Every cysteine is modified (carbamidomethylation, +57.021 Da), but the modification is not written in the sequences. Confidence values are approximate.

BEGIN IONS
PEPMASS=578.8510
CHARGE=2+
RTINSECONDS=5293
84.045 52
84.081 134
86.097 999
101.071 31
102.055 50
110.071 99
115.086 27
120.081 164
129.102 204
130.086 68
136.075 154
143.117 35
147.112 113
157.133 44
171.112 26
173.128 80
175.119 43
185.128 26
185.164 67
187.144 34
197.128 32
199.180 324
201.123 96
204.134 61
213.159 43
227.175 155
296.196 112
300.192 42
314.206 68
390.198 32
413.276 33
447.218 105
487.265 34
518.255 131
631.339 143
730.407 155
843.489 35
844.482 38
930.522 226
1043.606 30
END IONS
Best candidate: ILSIVLAGGEGK
Reliability: 99%
Close rivals: none found
Calculated monoisotopic mass: 1155.6863 Da; Precursor mass error: +1.0 ppm; Bonds covered: 10 of 11; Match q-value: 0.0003; Observed mass: 1155.687 Da
Ions assigned:
imm(E-H2O)	84.045
imm(K-NH3)	84.081
imm(L/I)	86.097
imm(E)	102.055
y1-H2O	129.102
y1-NH3	130.086
y1	147.112
int LA-CO	157.133
int LS-CO	173.128
int LA	185.128
int IV-CO	185.164
a2	199.180
int LS	201.123
y2	204.134
int IV	213.159
b2	227.175
b3-H2O	296.196
int SIV	300.192
b3	314.206
y4	390.198
int LSIV	413.276
y5	447.218
y6	518.255
y7	631.339
y8	730.407
y9	843.489
y10	930.522
y11	1043.606

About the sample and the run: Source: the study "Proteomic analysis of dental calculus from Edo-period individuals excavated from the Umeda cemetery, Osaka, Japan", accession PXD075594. The sample: organism: Homo sapiens; material: dental calculus (archaeological). Cleaved with trypsin. Acquisition: HCD on Q Exactive Plus.